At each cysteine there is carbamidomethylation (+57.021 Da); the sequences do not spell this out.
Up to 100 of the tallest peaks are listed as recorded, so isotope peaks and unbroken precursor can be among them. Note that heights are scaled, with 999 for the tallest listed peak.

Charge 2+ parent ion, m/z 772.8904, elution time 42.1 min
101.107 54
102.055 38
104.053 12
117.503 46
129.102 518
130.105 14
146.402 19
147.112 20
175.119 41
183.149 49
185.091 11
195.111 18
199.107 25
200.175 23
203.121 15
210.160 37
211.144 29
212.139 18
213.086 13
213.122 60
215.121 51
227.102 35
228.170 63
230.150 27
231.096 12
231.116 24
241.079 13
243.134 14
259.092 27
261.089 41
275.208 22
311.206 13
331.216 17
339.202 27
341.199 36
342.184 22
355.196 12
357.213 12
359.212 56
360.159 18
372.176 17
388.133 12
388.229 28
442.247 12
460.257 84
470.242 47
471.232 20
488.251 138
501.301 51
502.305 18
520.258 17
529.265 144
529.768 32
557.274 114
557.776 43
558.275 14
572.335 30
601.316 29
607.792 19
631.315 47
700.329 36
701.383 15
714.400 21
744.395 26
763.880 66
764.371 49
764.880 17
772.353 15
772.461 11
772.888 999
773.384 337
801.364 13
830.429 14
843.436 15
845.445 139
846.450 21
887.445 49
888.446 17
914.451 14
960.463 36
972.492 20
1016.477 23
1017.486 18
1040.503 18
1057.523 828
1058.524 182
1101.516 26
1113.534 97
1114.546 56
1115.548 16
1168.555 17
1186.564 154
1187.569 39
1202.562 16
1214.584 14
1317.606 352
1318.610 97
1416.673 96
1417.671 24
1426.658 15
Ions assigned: 175.119 (y1); 388.229 (y3); 631.315 (y5); 744.395 (y6); 845.445 (y7); 960.463 (y8); 1057.523 (y9); 529.265 (y9^2); 1186.564 (y10); 1317.606 (y11); 1416.673 (y12); 228.170 (b2); 359.212 (b3); 488.251 (b4); 700.329 (b6); 914.451 (b8); 1040.503 (y9-NH3); 520.258 (y9-H2O^2); 1168.555 (y10-H2O); 210.160 (b2-H2O); 211.144 (b2-NH3); 341.199 (b3-H2O); 342.184 (b3-NH3); 470.242 (b4-H2O); 101.107 (a1); 200.175 (a2); 331.216 (a3); 460.257 (a4); 763.880 (parent-H2O^2); 764.371 (parent-NH3^2); 772.888 (parent^2); 185.091 (internal PD-CO); 199.107 (internal EP-CO); 203.121 (internal VM-CO); 213.086 (internal PD); 227.102 (internal EP); 231.116 (internal VM); 261.089 (internal ME); 360.159 (internal VME); 102.055 (immonium E); 104.053 (immonium M); 529.768 (y9^2 M+1); 773.384 (parent^2 M+1); 846.450 (y7 M+1); 1058.524 (y9 M+1); 1187.569 (y10 M+1); 1318.610 (y11 M+1); 1417.671 (y12 M+1)
Best match: KVMEPDTINENVR
Assignment confidence: firm
Also possible: nothing close
Calculated monoisotopic mass: 1543.7664 Da
Precursor error: -0.1 ppm
Matched intensity: 72%
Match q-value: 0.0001
Protein's organism: Marchantia polymorpha
Neutral mass: 1543.766 Da
Residues whose order the peaks leave open: N9-E10, N11-V12

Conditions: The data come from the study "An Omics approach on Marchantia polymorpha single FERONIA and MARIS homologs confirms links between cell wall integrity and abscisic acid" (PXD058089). The biological material was derived from Marchantia polymorpha. Conditions of this sample: run type: fraction series; material: thallus with rhizoids; pooled conditions: Tak-1, Tak-2, Mpfer-1, Mpmri-1; extract: strong cation exchange fractionation; fraction: SCX fraction 7. Digestion enzyme: trypsin. Mass spectrometer Q Exactive Plus, fragmentation HCD.